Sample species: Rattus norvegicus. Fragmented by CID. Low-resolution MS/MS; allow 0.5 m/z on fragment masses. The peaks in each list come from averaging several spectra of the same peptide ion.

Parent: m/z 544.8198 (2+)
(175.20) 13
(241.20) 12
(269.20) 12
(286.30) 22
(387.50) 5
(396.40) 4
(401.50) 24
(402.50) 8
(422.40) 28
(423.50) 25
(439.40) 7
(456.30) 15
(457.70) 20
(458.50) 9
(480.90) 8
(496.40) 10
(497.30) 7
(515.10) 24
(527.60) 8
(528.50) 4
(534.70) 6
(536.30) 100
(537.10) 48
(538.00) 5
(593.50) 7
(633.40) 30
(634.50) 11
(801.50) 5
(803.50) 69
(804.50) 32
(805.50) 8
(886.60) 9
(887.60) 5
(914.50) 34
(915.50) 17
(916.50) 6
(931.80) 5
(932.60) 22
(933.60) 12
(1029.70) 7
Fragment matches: {"precursor-H2O++": 536.30, "y7": 803.50, "b8": 914.50, "y7 M+1": 804.50, "b5": 633.40, "b7++": 401.50, "b2": 286.30, "y8": 932.60, "b8 M+1": 915.50, "y4": 456.30, "y1": 175.20, "b2-NH3": 269.20, "y8 M+1": 933.60, "b5 M+1": 634.50, "b4": 496.40, "a8": 886.60, "y5": 593.50, "y4-NH3": 439.40, "b7": 801.50}
Match: REPIHPALR
Assignment confidence: near certain, 99%
Calculated monoisotopic mass: 1087.6251 Da
Matched intensity: 64%
Cleavages seen: 6 of 8
Protein match: Single Ig IL-1-related receptor (Sigirr, Q4V892)
Protein positions: 265-273
Taxon: Rattus norvegicus
Stretches of unproven order: P3-I4, P6-A7